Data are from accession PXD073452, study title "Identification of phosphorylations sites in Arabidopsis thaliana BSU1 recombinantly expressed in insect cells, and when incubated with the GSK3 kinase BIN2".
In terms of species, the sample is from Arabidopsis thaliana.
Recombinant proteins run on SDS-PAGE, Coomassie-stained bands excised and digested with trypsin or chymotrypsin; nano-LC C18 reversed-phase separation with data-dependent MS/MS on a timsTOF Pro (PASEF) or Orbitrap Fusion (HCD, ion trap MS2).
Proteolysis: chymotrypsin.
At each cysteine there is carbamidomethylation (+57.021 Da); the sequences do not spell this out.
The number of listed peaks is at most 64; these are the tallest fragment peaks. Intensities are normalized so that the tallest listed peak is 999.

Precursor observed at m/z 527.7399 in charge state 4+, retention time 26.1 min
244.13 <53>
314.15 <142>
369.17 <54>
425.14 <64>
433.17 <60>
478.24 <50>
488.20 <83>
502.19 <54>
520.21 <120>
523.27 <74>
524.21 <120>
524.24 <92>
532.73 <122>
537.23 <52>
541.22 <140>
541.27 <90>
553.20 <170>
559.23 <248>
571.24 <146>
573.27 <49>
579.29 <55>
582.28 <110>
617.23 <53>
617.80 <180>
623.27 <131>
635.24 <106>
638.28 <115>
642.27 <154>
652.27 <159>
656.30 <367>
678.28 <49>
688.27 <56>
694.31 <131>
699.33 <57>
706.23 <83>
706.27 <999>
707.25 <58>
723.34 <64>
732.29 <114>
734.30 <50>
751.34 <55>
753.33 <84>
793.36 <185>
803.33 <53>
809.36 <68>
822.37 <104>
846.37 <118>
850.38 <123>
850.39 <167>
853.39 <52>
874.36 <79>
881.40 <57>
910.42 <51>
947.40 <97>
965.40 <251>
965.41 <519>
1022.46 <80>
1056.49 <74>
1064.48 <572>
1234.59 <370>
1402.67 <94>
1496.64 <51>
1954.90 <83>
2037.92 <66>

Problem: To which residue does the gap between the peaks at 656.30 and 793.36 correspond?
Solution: A difference of 137.06 is observed; it matches histidine (H), residue mass 137.06.

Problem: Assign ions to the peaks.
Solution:
ion	m/z
y3 +TGH	314.15
y5 +QV	541.27
y6 +D	656.30
y7 +H	793.36
y8 +G	850.38
y9 +D	965.41
y10 +V	1064.48
y11++ +V	582.28
y12 +A	1234.59
y12++	617.80
y14 +PA	1402.67
b5	559.23
b6 +M(ox)	706.27
b7 +P	803.33
b8 +A	874.36
y5-H2O	523.27
y5-NH3	524.24
y6-H2O	638.28
y9-H2O	947.40
y11-H2O++	573.27
b5-H2O	541.22
b6-CH4SO	642.27
b6-H2O	688.27
b9-CH4SO	881.40
a6	678.28
a8	846.37
DK internal	244.13
DGHD internal	425.14
DDKE internal	488.20
DKEM(ox) internal	520.21

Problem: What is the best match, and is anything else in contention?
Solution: ADDKEM(ox)PAAVVDGHDQVTGH, probability 0.99

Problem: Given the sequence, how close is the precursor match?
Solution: m/z (calc) = 527.7392; error = +1.3 ppm.